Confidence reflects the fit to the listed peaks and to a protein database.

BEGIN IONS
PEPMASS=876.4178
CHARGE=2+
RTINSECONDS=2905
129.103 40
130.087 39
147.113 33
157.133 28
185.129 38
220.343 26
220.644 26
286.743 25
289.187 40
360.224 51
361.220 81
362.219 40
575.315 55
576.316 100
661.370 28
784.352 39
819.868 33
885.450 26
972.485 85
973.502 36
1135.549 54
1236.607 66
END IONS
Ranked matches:
1) IASEDTYSSHMAVAAAK (confidence 0.99)
PTMs: none
Molecular formula: C74H118N20O27S
Calculated mass: 1750.8196 Da
Precursor error: +0.8 ppm
Intensity explained: 60%
Cleavages seen: 10 of 16
Precursor neutral mass: 1750.821 Da
Annotated peaks: {"129.103": "y1-H2O", "130.087": "y1-NH3", "147.113": "y1", "157.133": "a2", "185.129": "b2", "289.187": "y3", "360.224": "y4", "661.370": "y7", "784.352": "y15++", "819.868": "y16++", "885.450": "y9", "972.485": "y10", "1135.549": "y11", "1236.607": "y12"}

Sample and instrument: Derived from Bacillus atrophaeus ATCC 9372. Sample details: strain: ATCC 9372; material: spores; extract: SDS-PAGE single band, trypsin digest. Digested with trypsin. Instrument for these spectra: Q Exactive HF.